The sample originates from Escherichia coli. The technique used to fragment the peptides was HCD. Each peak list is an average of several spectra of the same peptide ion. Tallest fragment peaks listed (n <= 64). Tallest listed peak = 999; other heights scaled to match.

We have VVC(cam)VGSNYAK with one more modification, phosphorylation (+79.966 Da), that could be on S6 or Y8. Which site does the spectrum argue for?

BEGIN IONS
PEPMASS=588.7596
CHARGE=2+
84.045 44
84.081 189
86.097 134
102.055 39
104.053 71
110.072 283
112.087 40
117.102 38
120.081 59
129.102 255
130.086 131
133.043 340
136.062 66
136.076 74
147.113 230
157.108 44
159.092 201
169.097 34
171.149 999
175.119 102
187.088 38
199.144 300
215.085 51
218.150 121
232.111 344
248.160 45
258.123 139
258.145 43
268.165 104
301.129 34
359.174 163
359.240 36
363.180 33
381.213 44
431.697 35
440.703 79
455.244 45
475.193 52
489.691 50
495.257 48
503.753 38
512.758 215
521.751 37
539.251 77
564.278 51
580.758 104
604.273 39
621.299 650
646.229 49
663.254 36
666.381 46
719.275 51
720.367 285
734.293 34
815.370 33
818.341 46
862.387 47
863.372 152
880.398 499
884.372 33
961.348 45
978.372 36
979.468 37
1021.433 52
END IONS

A modification at S6 accounts for y3 at 381.213 and y4 at 495.257, whereas one at Y8 does not. The site is S6, that is, VVC(cam)VGS(ph)NYAK.

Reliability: 99%
Annotated peaks: 171.149 is a2, 621.299 is y6-H3PO4, 880.398 is y8-H3PO4, 133.043 is Imm-C(cam), 199.144 is b2, 720.367 is y7-H3PO4, 129.102 is y1-H2O, 147.113 is y1, 84.081 is Imm-K-NH3, 359.174 is b3, 130.086 is y1-NH3, 218.150 is y2, 440.703 is y8-H3PO4++, 136.076 is Imm-Y, 564.278 is y5-H3PO4, 719.275 is y6, 489.691 is y8++, 495.257 is y4, 818.341 is y7, 961.348 is y8-NH3, 381.213 is y3, 979.468 is y9-H3PO4, 978.372 is y8